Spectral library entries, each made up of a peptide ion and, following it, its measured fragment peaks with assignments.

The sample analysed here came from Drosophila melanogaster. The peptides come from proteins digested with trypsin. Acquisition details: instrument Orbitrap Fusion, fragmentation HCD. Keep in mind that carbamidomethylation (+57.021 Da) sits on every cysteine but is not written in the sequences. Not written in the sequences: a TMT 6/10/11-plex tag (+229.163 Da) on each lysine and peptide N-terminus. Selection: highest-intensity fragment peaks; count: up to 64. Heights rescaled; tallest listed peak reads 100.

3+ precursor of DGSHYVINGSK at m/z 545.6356
110.071|56 H immonium
111.055|3
119.049|4
136.075|100 Y immonium
175.118|3
176.159|1
179.093|1
185.165|3
227.956|3
227.966|1
230.170|26 whole tag
235.143|5 int. YV-CO
248.180|3
263.138|2 int. YV
285.155|1 int. ING
290.655|6
298.653|1
299.660|57
304.653|8 b4-H2O²⁺
313.156|1
313.658|69 b4²⁺
330.270|1
343.254|2
345.196|2 b1
376.275|15 y1
381.192|11
395.190|19 b5²⁺
402.217|7 b2
430.727|4
431.228|4
445.225|3
454.263|1
461.255|12 a3
463.307|7 y2
471.240|7 b3-H2O
471.313|1
488.266|2
489.250|41 b3
489.360|2
499.343|2
513.820|3
520.328|17 y3
530.312|1
531.333|2
585.353|1
598.313|18 a4
608.298|3 b4-H2O
617.341|5 y9²⁺
625.341|2
626.308|61 b4
634.371|32 y4
645.339|5
722.396|2
730.428|2 y5-NH3
747.455|17 y5
758.425|3
761.377|4 a5
789.372|5 b5
829.499|2 y6-NH3
846.526|3 y6
847.528|4
932.567|3
935.558|1
1095.870|1
Confidence in the match: near certain

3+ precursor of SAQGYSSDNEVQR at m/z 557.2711
110.071|12
115.086|10
116.016|8
119.081|24
132.077|8
133.043|26
136.076|100 Y immonium
141.102|18
158.092|13 y1-NH3
159.076|8
167.081|8
169.097|25
171.076|8
175.119|33 y1
186.087|8
187.071|9
193.097|12
199.108|9
200.139|11
213.087|8
227.102|10
227.957|11
230.170|76 whole tag
232.112|8
234.090|9
240.134|12
245.076|9
262.085|25
270.144|14
286.151|9 y2-NH3
317.202|10 b1
331.217|12
361.153|12
376.275|76
388.238|21 b2
402.254|15
405.266|11
463.307|11
487.271|19
491.302|41
498.266|14
503.302|8
516.298|20 b3
529.282|8
531.296|28
547.218|9
573.319|51 b4
592.350|10
626.325|14
645.329|20 y5
651.333|28
660.339|22
691.313|11
692.314|14
708.383|9
743.376|10
748.348|16
760.358|10 y6
765.376|15
819.387|11
847.389|10 y7
934.421|19 y8
967.446|26
968.449|29
Confidence in the match: near certain